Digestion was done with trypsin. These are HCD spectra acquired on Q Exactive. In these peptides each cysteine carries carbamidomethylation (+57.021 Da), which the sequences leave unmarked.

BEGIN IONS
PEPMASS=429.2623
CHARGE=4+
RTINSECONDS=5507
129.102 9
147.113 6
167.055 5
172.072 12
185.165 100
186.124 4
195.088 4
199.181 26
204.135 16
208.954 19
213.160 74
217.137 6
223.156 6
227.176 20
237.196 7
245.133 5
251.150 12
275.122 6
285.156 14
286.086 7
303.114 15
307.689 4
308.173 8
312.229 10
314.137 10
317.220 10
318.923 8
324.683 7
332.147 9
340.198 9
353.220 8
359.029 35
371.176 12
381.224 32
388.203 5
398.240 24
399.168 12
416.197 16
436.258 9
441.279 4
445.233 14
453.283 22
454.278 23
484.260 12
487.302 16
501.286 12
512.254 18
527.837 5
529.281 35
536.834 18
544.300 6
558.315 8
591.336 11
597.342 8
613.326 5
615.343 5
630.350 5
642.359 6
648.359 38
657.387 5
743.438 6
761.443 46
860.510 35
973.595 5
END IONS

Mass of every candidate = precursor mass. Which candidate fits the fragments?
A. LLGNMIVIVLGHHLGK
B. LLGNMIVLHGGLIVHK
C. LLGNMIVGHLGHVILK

Option A. The matched b and y ions number 17 for A, 9 for B and 8 for C.

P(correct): 0.99
Labelled peaks:
mz,ion
129.102,y1-H2O
147.113,y1
172.072,int(GN)
185.165,int(IV-CO)
186.124,y2-H2O
195.088,int(GH)
199.181,a2
204.135,y2
213.160,int(IV)
217.137,int(MI-CO)
223.156,int(HL-CO)
227.176,b2
245.133,int(MI)
251.150,int(HL)
285.156,int(LGN)
303.114,int(GNM)
308.173,int(LGH)
312.229,int(VIV)
317.220,y3
324.683,y6++
332.147,int(GHH)
381.224,y7++
398.240,b4
416.197,int(LGNM)
445.233,int(LGHH)
454.278,y4
487.302,y9++
501.286,a5
512.254,b5-NH3
529.281,b5
536.834,y10++
591.336,y5
642.359,b6
648.359,y6
761.443,y7
860.510,y8
973.595,y9